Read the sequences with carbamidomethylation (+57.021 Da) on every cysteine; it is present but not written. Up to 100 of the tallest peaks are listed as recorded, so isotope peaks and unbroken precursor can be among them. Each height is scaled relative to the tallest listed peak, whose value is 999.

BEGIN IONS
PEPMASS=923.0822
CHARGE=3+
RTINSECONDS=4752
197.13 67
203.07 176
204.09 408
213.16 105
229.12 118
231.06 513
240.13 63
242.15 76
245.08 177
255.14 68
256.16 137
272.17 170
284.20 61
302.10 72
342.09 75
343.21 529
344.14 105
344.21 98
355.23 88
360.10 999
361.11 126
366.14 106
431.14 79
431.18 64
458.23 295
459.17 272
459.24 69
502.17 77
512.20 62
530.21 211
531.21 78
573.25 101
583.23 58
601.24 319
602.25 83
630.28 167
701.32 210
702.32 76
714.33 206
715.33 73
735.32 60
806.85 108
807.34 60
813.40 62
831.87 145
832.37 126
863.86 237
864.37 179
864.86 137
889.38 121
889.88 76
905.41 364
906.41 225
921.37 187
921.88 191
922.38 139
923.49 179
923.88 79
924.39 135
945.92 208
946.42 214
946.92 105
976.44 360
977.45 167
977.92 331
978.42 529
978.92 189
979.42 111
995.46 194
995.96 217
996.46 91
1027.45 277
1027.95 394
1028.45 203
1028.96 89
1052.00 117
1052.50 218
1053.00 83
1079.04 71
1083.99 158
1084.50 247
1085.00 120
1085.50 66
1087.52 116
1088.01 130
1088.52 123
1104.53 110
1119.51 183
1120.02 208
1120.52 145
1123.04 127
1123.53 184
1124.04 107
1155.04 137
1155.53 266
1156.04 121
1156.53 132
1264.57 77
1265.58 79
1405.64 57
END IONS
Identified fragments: 203.07 (a2); 213.16 (internal-LV); 229.12 (internal-EV); 231.06 (b2); 242.15 (internal-VAA); 245.08 (internal-DE); 255.14 (y2-NH3); 256.16 (internal-AAL); 272.17 (y2); 284.20 (internal-ALV); 302.10 (internal-DDA); 342.09 (b3-H2O); 343.21 (y3); 344.14 (internal-DEV); 344.21 (y3 M+1); 355.23 (internal-VAAL); 360.10 (b3); 361.11 (b3 M+1); 431.18 (a4); 458.23 (y4); 459.17 (b4); 459.24 (y4 M+1); 512.20 (b5-H2O); 530.21 (b5); 531.21 (b5 M+1); 573.25 (a6); 583.23 (b6-H2O); 601.24 (b6); 602.25 (b6 M+1); 630.28 (y6); 701.32 (y7); 702.32 (y7 M+1); 714.33 (b7); 715.33 (b7 M+1); 806.85 (y16++); 807.34 (y16++ M+1); 813.40 (b8); 831.87 (y17-CH4SO++); 832.37 (y17-CH4SO++ M+1); 863.86 (y17++); 864.37 (y17++ M+1); 864.86 (y17++ M+2); 889.38 (y18-CH4SO++); 889.88 (y18-CH4SO++ M+1); 905.41 (y9); 906.41 (y9 M+1); 921.37 (y18++); 921.88 (y18++ M+1); 922.38 (y18++ M+2); 945.92 (y19-CH4SO++); 946.42 (y19-CH4SO++ M+1); 946.92 (y19-CH4SO++ M+2); 976.44 (y10); 977.45 (y10 M+1); 977.92 (y19++); 978.42 (y19++ M+1); 978.92 (y19++ M+2); 995.46 (y20-CH4SO++); 995.96 (y20-CH4SO++ M+1); 996.46 (y20-CH4SO++ M+2); 1027.45 (y20++); 1027.95 (y20++ M+1); 1028.45 (y20++ M+2); 1028.96 (y20++ M+3); 1052.00 (y21-CH4SO++); 1052.50 (y21-CH4SO++ M+1); 1053.00 (y21-CH4SO++ M+2); 1083.99 (y21++); 1084.50 (y21++ M+1); 1085.00 (y21++ M+2); 1085.50 (y21++ M+3); 1087.52 (y11-NH3); 1088.52 (y11-NH3 M+1); 1119.51 (y22++); 1120.02 (y22++ M+1); 1120.52 (y22++ M+2); 1123.04 (y23-CH4SO++); 1123.53 (y23-CH4SO++ M+1); 1124.04 (y23-CH4SO++ M+2); 1155.04 (y23++); 1155.53 (y23++ M+1); 1156.04 (y23++ M+2); 1264.57 (y12); 1265.58 (y12 M+1)
ID: DDEVAALVIDNGSGM(ox)CKAGFAGDDAPR, probability 99%
PTMs: oxidation on M15; Precursor mass error: +0.8 ppm; Matched intensity: 89%; Backbone bonds with an ion: 18 of 26; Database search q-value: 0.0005

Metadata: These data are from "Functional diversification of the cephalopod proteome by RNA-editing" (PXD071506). The study's record names Homo sapiens and Doryteuthis pealeii. The sample was digested using trypsin. The fragmentation method was HCD, and the measurements were made on Orbitrap Exploris 480.